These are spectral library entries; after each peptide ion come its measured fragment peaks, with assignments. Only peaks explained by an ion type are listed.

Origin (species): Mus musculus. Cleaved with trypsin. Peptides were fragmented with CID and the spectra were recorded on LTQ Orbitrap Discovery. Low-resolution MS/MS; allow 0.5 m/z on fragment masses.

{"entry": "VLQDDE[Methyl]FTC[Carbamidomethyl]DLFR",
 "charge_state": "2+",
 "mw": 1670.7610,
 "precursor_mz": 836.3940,
 "data": [[435.32,11,"y(3)"],[456.31,12,"b(4)"],[571.29,8,"b(5)"],[710.30,56,"y(5)"],[714.08,34,"b(6)"],[721.33,100,"y(11)-H2O++"],[730.42,88,"y(11)++"],[786.71,10,"y(12)++"],[811.55,42,"y(6)"],[861.29,29,"b(7)"],[958.53,67,"y(7)"],[962.16,14,"b(8)"],[1101.34,59,"y(8)"],[1216.22,17,"y(9)"],[1331.40,46,"y(10)"],[1350.39,15,"b(11)"],[1459.69,8,"y(11)"],[1479.62,10,"b(12)-H2O"]]}
Confidence: 0.90

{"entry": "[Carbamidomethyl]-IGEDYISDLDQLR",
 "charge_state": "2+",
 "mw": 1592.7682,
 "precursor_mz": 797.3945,
 "data": [[472.12,15,"b(4)"],[531.42,25,"y(4)"],[532.34,4,"y(4) isotope"],[607.27,13,"a(5)"],[635.08,40,"b(5)"],[636.13,4,"b(5) isotope"],[748.22,27,"b(6)"],[749.15,10,"b(6) isotope"],[759.32,28,"y(6)"],[828.45,4,"y(7)-H2O"],[846.42,100,"y(7)"],[847.46,13,"y(7) isotope"],[959.46,52,"y(8)"],[960.53,10,"y(8) isotope"],[1122.54,14,"y(9)"],[1123.55,5,"y(9) isotope"],[1160.53,4,"b(10)-H2O"],[1178.35,10,"b(10)"],[1179.42,5,"b(10) isotope"],[1219.60,3,"y(10)-H2O"],[1237.47,15,"y(10)"],[1238.51,5,"y(10) isotope"],[1366.58,4,"y(11)"],[1367.68,4,"y(11) isotope"]]}
Confidence: 0.90